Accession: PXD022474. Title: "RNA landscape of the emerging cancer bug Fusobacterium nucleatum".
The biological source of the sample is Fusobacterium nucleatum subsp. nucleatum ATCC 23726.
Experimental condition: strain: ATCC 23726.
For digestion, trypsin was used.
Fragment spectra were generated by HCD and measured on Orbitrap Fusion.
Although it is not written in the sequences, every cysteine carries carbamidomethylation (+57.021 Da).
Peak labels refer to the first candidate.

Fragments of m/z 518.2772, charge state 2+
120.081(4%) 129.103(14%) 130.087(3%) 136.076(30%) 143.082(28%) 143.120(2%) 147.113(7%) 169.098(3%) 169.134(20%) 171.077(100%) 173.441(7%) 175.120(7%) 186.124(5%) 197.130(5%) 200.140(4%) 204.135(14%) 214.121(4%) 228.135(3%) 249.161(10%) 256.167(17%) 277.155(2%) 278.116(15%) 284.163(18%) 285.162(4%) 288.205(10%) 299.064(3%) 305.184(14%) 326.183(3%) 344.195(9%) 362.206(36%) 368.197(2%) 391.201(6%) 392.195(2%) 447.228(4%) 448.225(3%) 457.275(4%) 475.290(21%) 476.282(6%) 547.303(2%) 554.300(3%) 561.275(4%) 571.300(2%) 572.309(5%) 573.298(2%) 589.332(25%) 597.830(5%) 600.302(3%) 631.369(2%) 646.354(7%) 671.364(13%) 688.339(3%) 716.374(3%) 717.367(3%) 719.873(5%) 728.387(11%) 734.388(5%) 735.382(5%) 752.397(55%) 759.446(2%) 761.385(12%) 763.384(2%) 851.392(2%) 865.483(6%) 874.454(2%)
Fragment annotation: 147.113 [y1+], 204.135 [y2+], 305.184 [y3+], 362.206 [y4+], 475.290 [y5+], 589.332 [y6+], 752.397 [y7+], 865.483 [y8+], 171.077 [b2+], 284.163 [b3+], 447.228 [b4+], 561.275 [b5+], 129.103 [y1-H2O+], 130.087 [y1-NH3+], 186.124 [y2-H2O+], 344.195 [y4-H2O+], 457.275 [y5-H2O+], 572.309 [y6-NH3+], 734.388 [y7-H2O+], 143.082 [a2+], 256.167 [a3+], 200.140 [int NI-CO], 228.135 [int NI], 249.161 [int IY-CO], 277.155 [int IY], 278.116 [int YN], 391.201 [int IYN], 136.076 [Imm-Y]
Plausible peptides:
* (+26)-SGIYNIGTGK	85%
* something else	15%
Modifications: an acetaldehyde adduct on the N-terminus
Calculated monoisotopic mass: 1034.5397 Da
Matched intensity: 73%
Bonds covered: 8 of 9
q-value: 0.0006
From protein: ADP-L-glycero-D-manno-heptose-6-epimerase (hldD, Q8RIA5)
Protein positions: 241-250
Protein's organism: Fusobacterium nucleatum
Neutral mass: 1034.540 Da
Order taken from the database: S1-G2